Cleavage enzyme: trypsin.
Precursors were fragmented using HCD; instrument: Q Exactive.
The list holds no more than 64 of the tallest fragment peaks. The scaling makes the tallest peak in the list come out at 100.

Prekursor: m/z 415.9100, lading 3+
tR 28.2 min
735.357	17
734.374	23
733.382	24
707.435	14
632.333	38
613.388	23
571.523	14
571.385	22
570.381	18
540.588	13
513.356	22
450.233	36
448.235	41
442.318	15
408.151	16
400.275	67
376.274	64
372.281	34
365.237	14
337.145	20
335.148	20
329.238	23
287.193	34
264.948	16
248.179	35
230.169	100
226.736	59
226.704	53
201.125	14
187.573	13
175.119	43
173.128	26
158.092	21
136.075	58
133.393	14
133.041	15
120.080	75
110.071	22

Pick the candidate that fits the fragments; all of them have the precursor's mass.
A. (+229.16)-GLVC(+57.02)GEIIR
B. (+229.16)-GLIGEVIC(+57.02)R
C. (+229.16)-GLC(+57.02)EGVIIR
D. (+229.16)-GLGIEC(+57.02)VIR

B, peptide (+229.16)-GLIGEVIC(+57.02)R. The number of matched b and y ions is 3 for A, 7 for B, 3 for C and 4 for D.

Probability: 0.99
Peaks accounted for:
tag ion: 230.17
b2: 400.28
y1: 175.12
y3: 448.24
b1: 287.19
a2: 372.28
b3: 513.36
y1-NH3: 158.09
y2: 335.15
b4: 570.38
immonium C(cam): 133.04